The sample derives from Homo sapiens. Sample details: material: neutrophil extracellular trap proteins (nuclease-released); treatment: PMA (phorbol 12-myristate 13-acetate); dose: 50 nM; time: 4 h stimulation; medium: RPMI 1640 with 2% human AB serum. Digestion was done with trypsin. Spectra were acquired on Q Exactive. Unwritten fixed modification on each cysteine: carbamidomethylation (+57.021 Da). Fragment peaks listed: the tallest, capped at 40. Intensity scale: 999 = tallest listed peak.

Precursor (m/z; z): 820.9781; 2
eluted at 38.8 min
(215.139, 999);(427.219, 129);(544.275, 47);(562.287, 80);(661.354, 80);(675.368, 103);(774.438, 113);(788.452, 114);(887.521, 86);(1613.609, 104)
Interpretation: VPSYTLILPSLELPV - 90%
Chemical formula: C79H129N15O22 | Error: -1.2 ppm | Intensity explained: 86%
Ions assigned:
| m/z | ion |
|---|---|
| 215.14 | y2 |
| 661.35 | b6 |
| 774.44 | b7 |
| 887.52 | b8 |
| 427.22 | internal PSLE |
| 562.29 | internal PSYTL |
| 675.37 | internal PSYTLI |